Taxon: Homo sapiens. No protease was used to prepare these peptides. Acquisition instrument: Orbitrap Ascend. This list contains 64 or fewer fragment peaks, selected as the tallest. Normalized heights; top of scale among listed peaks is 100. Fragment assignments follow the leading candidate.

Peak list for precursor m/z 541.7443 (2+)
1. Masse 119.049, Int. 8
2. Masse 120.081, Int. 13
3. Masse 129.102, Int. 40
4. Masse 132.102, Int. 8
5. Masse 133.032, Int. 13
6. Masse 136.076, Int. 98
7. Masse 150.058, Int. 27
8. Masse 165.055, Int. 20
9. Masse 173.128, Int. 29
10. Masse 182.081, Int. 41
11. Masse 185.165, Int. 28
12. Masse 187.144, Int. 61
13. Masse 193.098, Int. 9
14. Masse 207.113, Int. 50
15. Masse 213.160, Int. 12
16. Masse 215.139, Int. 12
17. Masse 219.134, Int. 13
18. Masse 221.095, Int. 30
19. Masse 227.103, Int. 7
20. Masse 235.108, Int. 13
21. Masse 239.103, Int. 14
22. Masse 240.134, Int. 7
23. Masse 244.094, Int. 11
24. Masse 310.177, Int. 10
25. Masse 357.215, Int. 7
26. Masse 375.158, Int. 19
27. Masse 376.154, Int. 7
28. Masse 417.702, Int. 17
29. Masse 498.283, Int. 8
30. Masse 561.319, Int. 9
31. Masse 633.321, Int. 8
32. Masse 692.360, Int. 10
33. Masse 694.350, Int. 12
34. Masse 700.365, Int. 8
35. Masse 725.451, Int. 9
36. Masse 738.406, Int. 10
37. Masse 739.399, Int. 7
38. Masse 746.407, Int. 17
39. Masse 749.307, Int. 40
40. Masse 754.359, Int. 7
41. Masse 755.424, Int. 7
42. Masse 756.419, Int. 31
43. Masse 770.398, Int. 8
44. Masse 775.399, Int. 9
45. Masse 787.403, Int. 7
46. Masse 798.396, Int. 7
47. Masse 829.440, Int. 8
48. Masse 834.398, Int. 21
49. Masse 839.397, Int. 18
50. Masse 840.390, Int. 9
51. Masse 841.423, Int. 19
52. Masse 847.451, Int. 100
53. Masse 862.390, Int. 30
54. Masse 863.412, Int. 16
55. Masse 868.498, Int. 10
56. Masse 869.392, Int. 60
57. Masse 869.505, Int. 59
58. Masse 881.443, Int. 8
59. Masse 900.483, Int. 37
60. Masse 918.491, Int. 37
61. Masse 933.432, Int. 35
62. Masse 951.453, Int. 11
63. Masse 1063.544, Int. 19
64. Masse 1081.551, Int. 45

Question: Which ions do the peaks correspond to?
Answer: 150.058 is y1; 221.095 is y2; 244.094 is b2; 375.158 is b6^2; 561.319 is y5; 692.360 is y6; 749.307 is b6; 775.399 is y7-64; 798.396 is b7-64; 834.398 is a7; 839.397 is y7; 862.390 is b7; 933.432 is b8

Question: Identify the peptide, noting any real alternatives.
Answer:
  DQM(ox)MRAIAM	probable
  DQMM(ox)RAIAM	outside chance

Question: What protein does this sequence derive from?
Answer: E3 ubiquitin-protein ligase HUWE1 (HUWE1, Q7Z6Z7), residues 1373 to 1381.

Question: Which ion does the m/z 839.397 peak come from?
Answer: The ion at m/z 839.397 is y7, corresponding to the last 7 residues (MMRAIAM), charge 1+.